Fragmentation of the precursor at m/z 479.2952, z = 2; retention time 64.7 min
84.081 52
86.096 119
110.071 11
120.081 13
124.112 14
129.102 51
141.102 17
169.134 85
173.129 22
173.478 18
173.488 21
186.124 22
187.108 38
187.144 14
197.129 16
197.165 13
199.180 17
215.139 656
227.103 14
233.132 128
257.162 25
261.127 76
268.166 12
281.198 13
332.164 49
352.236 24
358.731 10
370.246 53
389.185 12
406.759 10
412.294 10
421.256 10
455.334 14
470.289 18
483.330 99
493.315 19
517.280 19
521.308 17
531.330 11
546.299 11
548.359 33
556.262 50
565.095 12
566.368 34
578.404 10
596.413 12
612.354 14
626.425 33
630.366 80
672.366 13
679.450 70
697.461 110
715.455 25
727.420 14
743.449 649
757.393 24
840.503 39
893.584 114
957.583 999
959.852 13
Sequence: M(ox)LAGKLIPV 0.99
Bond coverage: 7 of 8 | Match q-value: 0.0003 | From protein: U3 small nucleolar RNA-associated protein 18 homolog (UTP18, Q9Y5J1) | Residues whose order the peaks leave open: M1-L2
Annotation:
y2	215.139
y6	626.425
y7	697.461
b2	261.127
b3	332.164
b4	389.185
b5	517.280
b6	630.366
b7	743.449
b8	840.503
y2-H2O	197.129
b3-CH4SO	268.166
b6-CH4SO	566.368
b6-H2O	612.354
b7-CH4SO	679.450
a2	233.132
a7	715.455
prec-H2O 2+	470.289
prec	957.583
int. GK	186.124
int. AGK	257.162
int. LAGK	370.246
int. GKLI	412.294
imm. K-NH3	84.081
imm. L/I	86.096

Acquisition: The sample comes from Homo sapiens. Experimental condition: run type: fraction series; strain: SK-N-MC expressing HLA-A*02:01; material: cells; health: Ewing sarcoma; treatment: untreated; extract: HLA class I peptides (bb7.2 immunoprecipitation); fraction: 6. The peptides were measured without protease digestion. Instrument | Orbitrap Fusion.